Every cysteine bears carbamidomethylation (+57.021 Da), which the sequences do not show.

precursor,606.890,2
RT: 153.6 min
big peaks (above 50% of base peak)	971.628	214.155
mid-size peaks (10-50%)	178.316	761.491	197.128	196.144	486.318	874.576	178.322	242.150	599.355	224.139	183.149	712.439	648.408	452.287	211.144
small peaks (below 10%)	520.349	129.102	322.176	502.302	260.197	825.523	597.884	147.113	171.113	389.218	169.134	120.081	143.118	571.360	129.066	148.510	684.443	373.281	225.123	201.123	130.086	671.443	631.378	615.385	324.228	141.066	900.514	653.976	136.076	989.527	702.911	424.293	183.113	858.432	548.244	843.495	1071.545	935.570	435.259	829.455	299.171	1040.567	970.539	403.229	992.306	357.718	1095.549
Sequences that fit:
* QLPLLQFILK (confidence 0.99)
PTMs: none | Elemental formula: C60H101N13O13 | Bond coverage: 8 of 9
Peak annotations: {"147.113": "y1 +K", "260.197": "y2 +L", "373.281": "y3 +I", "520.349": "y4 +F", "648.408": "y5 +Q", "761.491": "y6 +L", "874.576": "y7 +L", "971.628": "y8 +P", "486.318": "y8++", "242.150": "b2 +QL", "452.287": "b4 +PL", "129.102": "y1-H2O", "130.086": "y1-NH3", "631.378": "y5-NH3", "224.139": "b2-H2O", "225.123": "b2-NH3", "322.176": "b3-NH3", "435.259": "b4-NH3", "935.570": "b8-H2O", "214.155": "a2", "424.293": "a4", "597.884": "precursor-H2O++", "183.149": "internal LP-CO", "211.144": "internal LP", "324.228": "internal LPL", "389.218": "internal LQF", "502.302": "internal LLQF", "599.355": "internal PLLQF", "712.439": "internal PLLQFI", "120.081": "imm F"}

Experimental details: The sample: organism: Homo sapiens; method: Orbitrap Fusion Lumos, trypsin digest, EThcD. Protease: trypsin. Fragmentation used: HCD.